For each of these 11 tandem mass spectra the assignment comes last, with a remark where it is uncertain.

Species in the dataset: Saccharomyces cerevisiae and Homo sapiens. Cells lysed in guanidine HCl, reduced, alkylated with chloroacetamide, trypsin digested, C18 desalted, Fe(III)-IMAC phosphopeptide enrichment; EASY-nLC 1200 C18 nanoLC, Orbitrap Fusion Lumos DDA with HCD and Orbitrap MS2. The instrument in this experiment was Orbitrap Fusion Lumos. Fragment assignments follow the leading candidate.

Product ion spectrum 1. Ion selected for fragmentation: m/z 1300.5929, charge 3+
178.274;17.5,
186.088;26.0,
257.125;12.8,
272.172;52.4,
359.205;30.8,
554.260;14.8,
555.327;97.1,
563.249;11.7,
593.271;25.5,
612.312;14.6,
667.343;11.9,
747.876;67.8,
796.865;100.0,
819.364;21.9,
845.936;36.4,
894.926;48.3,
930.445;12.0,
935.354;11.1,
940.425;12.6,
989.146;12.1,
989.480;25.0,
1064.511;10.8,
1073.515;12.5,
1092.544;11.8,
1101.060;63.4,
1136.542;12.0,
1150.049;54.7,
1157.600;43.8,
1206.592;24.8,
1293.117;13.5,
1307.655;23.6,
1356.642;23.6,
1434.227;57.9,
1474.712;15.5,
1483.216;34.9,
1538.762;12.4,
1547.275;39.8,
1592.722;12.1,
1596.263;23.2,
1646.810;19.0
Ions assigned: nothing assigned
Peptide call: not identified
Neutral mass: 3898.757 Da

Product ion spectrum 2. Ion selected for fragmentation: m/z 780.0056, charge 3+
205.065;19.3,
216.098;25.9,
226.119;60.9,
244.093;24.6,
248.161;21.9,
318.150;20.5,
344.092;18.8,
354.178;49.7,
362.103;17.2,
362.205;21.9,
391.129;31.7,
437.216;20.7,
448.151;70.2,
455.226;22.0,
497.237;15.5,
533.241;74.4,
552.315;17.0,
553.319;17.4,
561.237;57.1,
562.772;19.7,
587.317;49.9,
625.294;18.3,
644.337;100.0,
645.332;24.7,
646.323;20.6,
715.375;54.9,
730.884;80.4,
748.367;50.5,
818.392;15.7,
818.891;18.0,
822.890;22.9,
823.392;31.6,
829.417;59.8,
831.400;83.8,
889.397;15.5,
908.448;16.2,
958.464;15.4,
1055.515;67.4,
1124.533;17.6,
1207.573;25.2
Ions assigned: 248.161 [y2]; 362.205 [y3]; 587.317 [y5]; 644.337 [y6]; 715.375 [y7]; 829.417 [y8]; 958.464 [y9]; 1055.515 [y10]; 889.397 [y16++]; 244.093 [b2]; 391.129 [b3]; 448.151 [b4]; 561.237 [b5]; 1124.533 [y11-H3PO4]; 562.772 [y11-H3PO4++]; 497.237 [b5-CH4SO]; 216.098 [a2]; 533.241 [a5]; 205.065 [M[Oxidation]G internal]; 226.119 [PQ internal]; 318.150 [M[Oxidation]GI internal]; 354.178 [PQQ internal]; 455.226 [PQQT internal]; 645.332 [y6 M+1]
Peptide call: NEM[Oxidation]GIPQQTTS[Phospho]PENAGPQNTK (prob. 0.95)
Molecular formula: C91H149N28O40PS | Explained intensity: 66% | Neutral mass: 2336.995 Da

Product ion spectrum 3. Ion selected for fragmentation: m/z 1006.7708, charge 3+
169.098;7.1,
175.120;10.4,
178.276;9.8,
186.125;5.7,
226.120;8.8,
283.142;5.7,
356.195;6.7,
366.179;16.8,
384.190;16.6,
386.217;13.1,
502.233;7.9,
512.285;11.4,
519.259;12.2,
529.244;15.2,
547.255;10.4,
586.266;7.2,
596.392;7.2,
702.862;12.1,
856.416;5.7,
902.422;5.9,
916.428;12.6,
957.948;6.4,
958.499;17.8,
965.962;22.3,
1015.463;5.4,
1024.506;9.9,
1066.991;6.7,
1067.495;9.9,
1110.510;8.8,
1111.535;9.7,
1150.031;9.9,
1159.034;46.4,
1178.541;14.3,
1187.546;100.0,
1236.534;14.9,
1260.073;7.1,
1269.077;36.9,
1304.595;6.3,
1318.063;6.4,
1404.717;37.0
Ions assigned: nothing assigned
Peptide call: no peptide assigned
Neutral mass: 3017.291 Da

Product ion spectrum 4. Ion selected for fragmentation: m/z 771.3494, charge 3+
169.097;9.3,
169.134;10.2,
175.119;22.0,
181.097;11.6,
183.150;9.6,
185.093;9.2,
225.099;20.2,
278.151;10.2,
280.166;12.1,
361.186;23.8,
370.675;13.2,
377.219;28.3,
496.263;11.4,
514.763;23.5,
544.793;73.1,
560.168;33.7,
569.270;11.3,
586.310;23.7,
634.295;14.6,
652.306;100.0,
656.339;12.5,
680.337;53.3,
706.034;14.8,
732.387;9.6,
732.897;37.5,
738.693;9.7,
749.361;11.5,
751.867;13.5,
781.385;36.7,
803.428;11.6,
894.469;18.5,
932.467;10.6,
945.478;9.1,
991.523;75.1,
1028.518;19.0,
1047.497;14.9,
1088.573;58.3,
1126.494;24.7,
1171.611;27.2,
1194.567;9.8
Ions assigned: 175.119 [y1]; 680.337 [y6]; 781.385 [y7]; 894.469 [y8]; 991.523 [y9]; 1088.573 [y10]; 544.793 [y10++]; 225.099 [b2]; 569.270 [b6]; 1171.611 [y11-H3PO4]; 586.310 [y11-H3PO4++]; 732.897 [y14-H3PO4++]; 652.306 [b7-H3PO4]; 749.361 [b8-H3PO4]; 945.478 [b10-H3PO4]; 1126.494 [b11-H3PO4]; 738.693 [prec-H3PO4+++]; 185.093 [PS internal]
Peptide call: HSSGSLT[Phospho]PPVT[Phospho]PPITPSSSFR (prob. 0.95)
Molecular formula: C95H152N26O37P2 | Explained intensity: 65% | Neutral mass: 2311.026 Da

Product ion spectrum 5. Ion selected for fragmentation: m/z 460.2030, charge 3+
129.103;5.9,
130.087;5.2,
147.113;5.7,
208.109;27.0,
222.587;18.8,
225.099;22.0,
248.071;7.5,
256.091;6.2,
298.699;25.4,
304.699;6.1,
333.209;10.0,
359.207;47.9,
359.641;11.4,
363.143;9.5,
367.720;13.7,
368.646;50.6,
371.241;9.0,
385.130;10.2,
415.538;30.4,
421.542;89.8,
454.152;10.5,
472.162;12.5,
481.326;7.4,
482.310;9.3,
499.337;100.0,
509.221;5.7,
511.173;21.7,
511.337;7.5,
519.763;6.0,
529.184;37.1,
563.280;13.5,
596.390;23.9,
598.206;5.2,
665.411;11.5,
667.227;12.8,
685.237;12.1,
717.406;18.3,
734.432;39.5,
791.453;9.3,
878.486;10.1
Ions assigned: 147.113 [y1]; 499.337 [y4]; 596.390 [y5]; 298.699 [y5++]; 225.099 [b2]; 385.130 [b3]; 472.162 [b4]; 529.184 [b5]; 129.103 [y1-H2O]; 130.087 [y1-NH3]; 481.326 [y4-H2O]; 482.310 [y4-NH3]; 665.411 [y6-H3PO4]; 333.209 [y6-H3PO4++]; 454.152 [b4-H2O]; 511.173 [b5-H2O]; 256.091 [b5-H2O++]; 598.206 [b6-H2O]; 685.237 [b7-H3PO4]; 248.071 [SC[Carbamidomethyl] internal]
Peptide call: HSC[Carbamidomethyl]SGSS[Phospho]PPRVK (prob. 0.95)
Molecular formula: C52H88N19O21PS | Explained intensity: 44% | Neutral mass: 1377.587 Da

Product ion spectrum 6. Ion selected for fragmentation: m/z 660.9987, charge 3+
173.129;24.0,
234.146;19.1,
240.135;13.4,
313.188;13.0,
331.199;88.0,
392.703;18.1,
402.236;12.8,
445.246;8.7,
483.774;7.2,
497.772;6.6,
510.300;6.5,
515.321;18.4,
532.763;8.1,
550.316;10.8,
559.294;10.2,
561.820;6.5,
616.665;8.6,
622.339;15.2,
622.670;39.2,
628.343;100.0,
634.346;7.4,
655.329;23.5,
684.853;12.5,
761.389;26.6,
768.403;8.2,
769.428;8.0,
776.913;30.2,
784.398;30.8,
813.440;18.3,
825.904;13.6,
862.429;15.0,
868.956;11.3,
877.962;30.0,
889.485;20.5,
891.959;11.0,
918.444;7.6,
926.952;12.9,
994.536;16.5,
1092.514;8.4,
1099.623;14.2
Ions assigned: 234.146 [y2]; 331.199 [y3]; 402.236 [y4]; 515.321 [y5]; 761.389 [y7]; 889.485 [y8]; 445.246 [y8++]; 1099.623 [y10]; 550.316 [y10++]; 862.429 [y15++]; 926.952 [y16++]; 1092.514 [b9]; 825.904 [b14++]; 313.188 [y3-H2O]; 813.440 [y15-H3PO4++]; 877.962 [y16-H3PO4++]; 918.444 [y16-NH3++]; 240.135 [b2-H2O]; 784.398 [b7-H3PO4]; 392.703 [b7-H3PO4++]; 994.536 [b9-H3PO4]; 497.772 [b9-H3PO4++]; 561.820 [b10-H3PO4++]; 684.853 [b12-H3PO4++]; 776.913 [b14-H3PO4++]; 868.956 [b16-H3PO4++]; 628.343 [prec-H3PO4+++]; 655.329 [prec-NH3+++]
Peptide call: KETERAS[Phospho]PIKMDLAPSK (prob. 0.95)
Molecular formula: C81H142N23O30PS | Explained intensity: 80% | Neutral mass: 1979.974 Da

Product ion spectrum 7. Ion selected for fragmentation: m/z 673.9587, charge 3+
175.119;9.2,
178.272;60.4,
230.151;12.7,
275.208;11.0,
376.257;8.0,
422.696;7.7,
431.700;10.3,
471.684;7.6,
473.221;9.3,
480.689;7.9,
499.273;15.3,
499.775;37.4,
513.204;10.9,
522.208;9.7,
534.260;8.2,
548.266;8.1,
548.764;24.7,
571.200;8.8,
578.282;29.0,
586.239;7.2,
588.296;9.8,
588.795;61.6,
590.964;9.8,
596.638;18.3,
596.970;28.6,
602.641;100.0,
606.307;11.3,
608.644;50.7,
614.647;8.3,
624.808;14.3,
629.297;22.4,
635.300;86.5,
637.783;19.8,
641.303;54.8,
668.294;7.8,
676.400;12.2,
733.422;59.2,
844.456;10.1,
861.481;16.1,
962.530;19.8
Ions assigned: nothing assigned
Peptide call: none found
Neutral mass: 2018.854 Da

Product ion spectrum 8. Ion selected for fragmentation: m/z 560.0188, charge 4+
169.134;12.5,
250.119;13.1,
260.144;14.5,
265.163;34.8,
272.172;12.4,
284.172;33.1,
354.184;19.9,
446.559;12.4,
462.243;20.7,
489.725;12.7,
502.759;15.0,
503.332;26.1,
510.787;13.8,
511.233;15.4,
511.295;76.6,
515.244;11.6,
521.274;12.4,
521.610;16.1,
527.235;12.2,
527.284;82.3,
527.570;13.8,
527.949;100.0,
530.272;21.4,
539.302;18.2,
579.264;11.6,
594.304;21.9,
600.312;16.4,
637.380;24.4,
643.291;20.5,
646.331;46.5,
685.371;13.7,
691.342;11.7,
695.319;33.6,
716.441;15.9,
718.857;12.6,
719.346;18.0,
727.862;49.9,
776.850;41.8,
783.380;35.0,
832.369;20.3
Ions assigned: nothing assigned
Peptide call: no reliable match
Neutral mass: 2236.046 Da

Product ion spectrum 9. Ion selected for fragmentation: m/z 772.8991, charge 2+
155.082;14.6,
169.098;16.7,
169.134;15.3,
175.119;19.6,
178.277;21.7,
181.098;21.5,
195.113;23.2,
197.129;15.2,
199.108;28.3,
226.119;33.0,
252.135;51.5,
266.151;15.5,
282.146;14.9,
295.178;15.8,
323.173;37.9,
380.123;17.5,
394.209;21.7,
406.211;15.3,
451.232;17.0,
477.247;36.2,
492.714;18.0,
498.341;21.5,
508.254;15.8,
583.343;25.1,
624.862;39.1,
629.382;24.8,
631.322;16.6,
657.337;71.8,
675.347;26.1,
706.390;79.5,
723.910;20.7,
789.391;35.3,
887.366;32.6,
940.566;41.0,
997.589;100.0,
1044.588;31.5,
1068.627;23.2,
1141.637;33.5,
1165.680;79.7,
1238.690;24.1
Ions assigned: 175.119 [y1]; 498.341 [y4]; 629.382 [y5]; 940.566 [y8]; 997.589 [y9]; 1068.627 [y10]; 1165.680 [y11]; 583.343 [y11++]; 199.108 [b2]; 380.123 [b3]; 624.862 [y12-H3PO4++]; 181.098 [b2-H2O]; 282.146 [b3-H3PO4]; 723.910 [prec-H3PO4++]; 226.119 [PAG internal]; 323.173 [PAGP internal]
Peptide call: TPT[Phospho]PAGPTIMPLIR (prob. 0.90); T[Phospho]PTPAGPTIMPLIR (prob. 0.10)
The fragments leave the site open.
Molecular formula: C66H114N17O21PS | Explained intensity: 45% | Neutral mass: 1543.784 Da

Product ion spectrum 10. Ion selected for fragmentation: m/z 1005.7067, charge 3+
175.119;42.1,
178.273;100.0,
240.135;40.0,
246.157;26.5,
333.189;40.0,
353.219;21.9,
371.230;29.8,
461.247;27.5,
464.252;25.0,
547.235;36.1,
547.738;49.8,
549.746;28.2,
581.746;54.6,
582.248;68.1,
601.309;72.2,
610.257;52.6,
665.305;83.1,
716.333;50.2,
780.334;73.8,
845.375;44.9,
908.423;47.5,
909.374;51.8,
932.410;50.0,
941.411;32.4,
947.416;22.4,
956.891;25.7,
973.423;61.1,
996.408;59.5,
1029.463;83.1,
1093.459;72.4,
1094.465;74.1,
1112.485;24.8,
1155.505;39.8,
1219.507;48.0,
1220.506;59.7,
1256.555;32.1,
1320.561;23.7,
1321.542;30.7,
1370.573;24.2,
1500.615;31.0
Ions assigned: 175.119 [y1]; 246.157 [y2]; 333.189 [y3]; 461.247 [y4]; 665.305 [y6]; 780.334 [y7]; 909.374 [y8]; 996.408 [y9]; 1093.459 [y10]; 547.235 [y10++]; 371.230 [b3]; 601.309 [y6-CH4SO]; 716.333 [y7-CH4SO]; 845.375 [y8-CH4SO]; 932.410 [y9-CH4SO]; 1029.463 [y10-CH4SO]; 581.746 [y11-H3PO4++]; 1219.507 [y12-H3PO4]; 610.257 [y12-H3PO4++]; 1320.561 [y13-H3PO4]; 240.135 [b2-H2O]; 353.219 [b3-H2O]; 1112.485 [b11-H3PO4]; 1370.573 [b13-H3PO4]; 582.248 [y11-H3PO4++ M+1]; 1094.465 [y10 M+1]; 1220.506 [y12-H3PO4 M+1]; 1321.542 [y13-H3PO4 M+1]
Peptide call: EKLQEEGGGS[Phospho]DEEETGS[Phospho]PSEDGM[Oxidation]QSAR (prob. 0.98)
Molecular formula: C110H177N33O60P2S | Explained intensity: 73% | Neutral mass: 3014.098 Da

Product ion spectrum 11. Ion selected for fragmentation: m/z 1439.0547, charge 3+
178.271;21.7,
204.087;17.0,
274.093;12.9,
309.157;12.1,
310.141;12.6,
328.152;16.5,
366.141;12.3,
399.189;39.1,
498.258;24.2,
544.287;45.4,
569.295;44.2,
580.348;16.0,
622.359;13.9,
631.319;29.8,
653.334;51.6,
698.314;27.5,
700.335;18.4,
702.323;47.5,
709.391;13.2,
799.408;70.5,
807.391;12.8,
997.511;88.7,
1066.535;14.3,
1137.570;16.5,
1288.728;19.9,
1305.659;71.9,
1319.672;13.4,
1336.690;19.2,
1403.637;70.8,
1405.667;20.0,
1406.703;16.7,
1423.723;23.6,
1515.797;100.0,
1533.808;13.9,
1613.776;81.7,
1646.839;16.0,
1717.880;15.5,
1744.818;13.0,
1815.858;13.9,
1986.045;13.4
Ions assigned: nothing assigned
Peptide call: not identified
Neutral mass: 4314.142 Da